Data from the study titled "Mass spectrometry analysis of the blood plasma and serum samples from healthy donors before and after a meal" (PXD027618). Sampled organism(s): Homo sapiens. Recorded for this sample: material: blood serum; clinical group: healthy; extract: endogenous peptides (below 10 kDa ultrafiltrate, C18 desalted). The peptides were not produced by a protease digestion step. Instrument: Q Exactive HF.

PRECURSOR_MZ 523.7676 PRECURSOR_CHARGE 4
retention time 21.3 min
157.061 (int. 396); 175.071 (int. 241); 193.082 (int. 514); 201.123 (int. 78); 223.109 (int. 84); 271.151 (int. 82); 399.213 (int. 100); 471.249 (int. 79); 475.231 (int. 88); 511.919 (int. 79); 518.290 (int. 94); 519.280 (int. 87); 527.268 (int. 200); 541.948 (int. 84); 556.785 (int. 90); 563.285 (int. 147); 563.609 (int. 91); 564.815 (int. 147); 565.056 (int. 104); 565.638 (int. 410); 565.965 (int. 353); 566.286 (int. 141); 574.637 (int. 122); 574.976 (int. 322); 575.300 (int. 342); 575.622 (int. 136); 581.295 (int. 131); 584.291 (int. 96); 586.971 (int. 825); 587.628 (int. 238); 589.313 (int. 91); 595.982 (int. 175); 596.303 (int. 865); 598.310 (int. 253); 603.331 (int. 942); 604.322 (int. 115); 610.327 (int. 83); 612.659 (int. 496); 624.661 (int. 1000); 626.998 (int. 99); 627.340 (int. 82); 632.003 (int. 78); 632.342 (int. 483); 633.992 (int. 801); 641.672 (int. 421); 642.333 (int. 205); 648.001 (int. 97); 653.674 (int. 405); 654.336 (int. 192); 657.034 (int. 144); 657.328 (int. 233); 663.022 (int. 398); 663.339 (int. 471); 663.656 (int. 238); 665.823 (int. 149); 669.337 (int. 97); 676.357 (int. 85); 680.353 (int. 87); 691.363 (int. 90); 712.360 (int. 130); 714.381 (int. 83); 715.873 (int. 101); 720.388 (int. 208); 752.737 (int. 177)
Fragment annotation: [(193.08, "y(2)"), (712.36, "y(13)²⁺"), (271.15, "b(2)"), (399.21, "b(3)"), (527.27, "b(5)"), (598.31, "b(6)"), (669.34, "b(7)"), (511.92, "b(14)³⁺"), (563.29, "b(16)³⁺"), (596.30, "b(17)³⁺"), (633.99, "b(18)³⁺"), (175.07, "y(2)-H2O")]
Peptide: NRQAGAAGSRM[Oxidation]NFRPGVLSS (medium); alternatively NRQAGAAGSRMNFRP[Oxidation]GVLSS (very low)
Protein match: Inter-alpha-trypsin inhibitor heavy chain H4 (ITIH4, Q14624)
Position in protein: 648-667
Organism: Homo sapiens
Measured neutral mass: 2091.041 Da